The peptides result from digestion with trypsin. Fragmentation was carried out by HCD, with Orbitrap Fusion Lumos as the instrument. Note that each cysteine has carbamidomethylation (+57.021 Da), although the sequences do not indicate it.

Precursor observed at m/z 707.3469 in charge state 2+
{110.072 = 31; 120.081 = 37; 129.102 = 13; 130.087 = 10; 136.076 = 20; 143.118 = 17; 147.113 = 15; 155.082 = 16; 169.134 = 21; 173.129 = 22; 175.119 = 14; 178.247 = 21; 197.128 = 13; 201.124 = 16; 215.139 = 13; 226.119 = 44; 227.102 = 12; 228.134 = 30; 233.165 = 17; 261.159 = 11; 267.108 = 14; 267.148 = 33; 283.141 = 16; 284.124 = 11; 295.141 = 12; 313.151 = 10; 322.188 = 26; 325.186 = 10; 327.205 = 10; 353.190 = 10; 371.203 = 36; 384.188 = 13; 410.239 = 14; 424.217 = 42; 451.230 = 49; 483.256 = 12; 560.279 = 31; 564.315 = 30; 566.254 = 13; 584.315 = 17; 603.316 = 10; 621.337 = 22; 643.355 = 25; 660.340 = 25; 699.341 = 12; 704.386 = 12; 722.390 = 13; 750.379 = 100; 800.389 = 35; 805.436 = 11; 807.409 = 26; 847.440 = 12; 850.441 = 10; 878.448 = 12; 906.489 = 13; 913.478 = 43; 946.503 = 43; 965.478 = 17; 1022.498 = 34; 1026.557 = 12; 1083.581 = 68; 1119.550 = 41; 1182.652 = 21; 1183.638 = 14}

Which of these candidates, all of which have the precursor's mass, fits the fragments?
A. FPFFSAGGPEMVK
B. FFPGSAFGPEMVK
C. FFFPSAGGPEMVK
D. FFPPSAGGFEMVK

B fits best.

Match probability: 0.99
Ion assignments: y1 (147.113) | y5 (603.316) | y6 (660.340) | y7 (807.409) | y8 (878.448) | y9 (965.478) | y10 (1022.498) | y11 (1119.550) | y11^2 (560.279) | b2 (295.141) | y1-H2O (129.102) | y1-NH3 (130.087) | a2 (267.148) | internal GPE (284.124) | internal PGSA (313.151) | immonium F (120.081)